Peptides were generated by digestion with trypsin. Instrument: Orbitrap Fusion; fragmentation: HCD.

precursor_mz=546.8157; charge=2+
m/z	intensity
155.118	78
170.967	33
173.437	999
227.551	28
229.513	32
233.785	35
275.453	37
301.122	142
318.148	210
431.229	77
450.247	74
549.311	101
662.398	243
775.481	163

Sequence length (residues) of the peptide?
Residue count: 9.

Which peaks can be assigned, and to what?
450.247	y4
549.311	y5 +V
662.398	y6 +L
775.481	y7 +I
318.148	b2 +(+42.01)-M(+15.99)K
431.229	b3 +I
301.122	b2-NH3

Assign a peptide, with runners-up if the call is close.
(+42.01)-M(+15.99)KILVFGAR, probability 95%

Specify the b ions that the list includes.
b2 and b3.

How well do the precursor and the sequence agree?
The deviation from the calculated m/z of 546.8153 is +0.6 ppm.

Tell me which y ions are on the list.
y4, y5, y6 and y7.

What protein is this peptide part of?
D-2-hydroxyacid dehydrogenase (NAD(+)) (ldhA, Q5U922), residues 1 to 9; the same sequence is also encoded elsewhere (other genes: 1).